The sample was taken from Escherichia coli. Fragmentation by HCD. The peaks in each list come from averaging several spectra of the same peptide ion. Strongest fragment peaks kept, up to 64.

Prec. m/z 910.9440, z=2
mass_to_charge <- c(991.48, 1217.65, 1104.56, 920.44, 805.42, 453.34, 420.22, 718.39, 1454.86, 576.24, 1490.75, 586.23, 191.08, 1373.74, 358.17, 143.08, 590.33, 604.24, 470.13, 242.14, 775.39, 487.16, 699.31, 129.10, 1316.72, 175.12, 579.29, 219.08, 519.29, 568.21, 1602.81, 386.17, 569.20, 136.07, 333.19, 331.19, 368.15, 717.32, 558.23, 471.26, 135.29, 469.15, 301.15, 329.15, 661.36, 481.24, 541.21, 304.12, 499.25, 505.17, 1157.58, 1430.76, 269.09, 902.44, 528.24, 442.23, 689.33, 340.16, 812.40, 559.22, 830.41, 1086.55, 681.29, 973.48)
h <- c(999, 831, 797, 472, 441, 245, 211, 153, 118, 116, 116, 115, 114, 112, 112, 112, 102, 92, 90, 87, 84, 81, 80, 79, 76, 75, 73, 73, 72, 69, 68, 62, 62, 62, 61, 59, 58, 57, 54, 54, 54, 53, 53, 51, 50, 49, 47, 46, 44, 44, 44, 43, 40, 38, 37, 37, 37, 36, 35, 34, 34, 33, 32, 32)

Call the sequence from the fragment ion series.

The neutral mass of the precursor (m/z 910.9440, 2+) is 1819.873 Da.

The y series is read from the C-terminus and starts from water plus a proton (19.018):
y1 175.12: +156.10 = R
y3 333.19: +158.07 = maybe A + S, or G + T; order not shown
y4 420.22: +87.03 = S
y5 519.29: +99.07 = V
y6 590.33: +71.04 = A
y7 661.36: +71.03 = A
y8 718.39: +57.03 = G
y9 805.42: +87.03 = S
y10 920.44: +115.02 = D
y11 991.48: +71.04 = A
y12 1104.56: +113.08 = L/I
y13 1217.65: +113.09 = L/I
y14 1316.72: +99.07 = V
y15 1373.74: +57.02 = G
y16 1430.76: +57.02 = G
y18 1602.81: +172.05 = maybe D + G; order not shown
From the final y ion to the whole peptide (MH+): 218.07 = maybe A + M(+15.99), or M + S; order not shown

The b series is read from the N-terminus and starts from a proton (1.007):
b2 219.08: +218.07 = maybe A + M(+15.99), or M + S; order not shown
b ion 505.17: +286.09 = an open gap
b ion 604.24: +99.07 = V
b ion 717.32: +113.08 = L/I
b ion 830.41: +113.09 = L/I

The steps fix [218.07 Da][172.05 Da]GGVLLADSGAAVS[158.07 Da]R, where a mass stands for residues that they leave open. Leu and Ile weigh the same, so both are written L.

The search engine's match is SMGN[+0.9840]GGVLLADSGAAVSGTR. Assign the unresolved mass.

- SM: calculated 218.073, observed 218.07
- GN[+0.9840]: calculated 172.048, observed 172.05
- GT: calculated 158.069, observed 158.07
Peptide mass: 1819.873 Da (calculated).

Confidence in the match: 0.99
Explained peaks:
m/z 175.12: y1
m/z 333.19: y3
m/z 420.22: y4
m/z 519.29: y5
m/z 590.33: y6
m/z 661.36: y7
m/z 718.39: y8
m/z 805.42: y9
m/z 920.44: y10
m/z 991.48: y11
m/z 1104.56: y12
m/z 1217.65: y13
m/z 1316.72: y14
m/z 1373.74: y15
m/z 1430.76: y16
m/z 1602.81: y18
m/z 219.08: b2
m/z 505.17: b6
m/z 604.24: b7
m/z 717.32: b8
m/z 830.41: b9
m/z 973.48: y11-H2O
m/z 1086.55: y12-H2O
m/z 487.16: b6-H2O
m/z 586.23: b7-H2O
m/z 699.31: b8-H2O
m/z 812.40: b9-H2O
m/z 191.08: a2
m/z 576.24: a7
m/z 689.33: a8
m/z 143.08: int. AA
m/z 329.15: int. N[+0.9840]GGV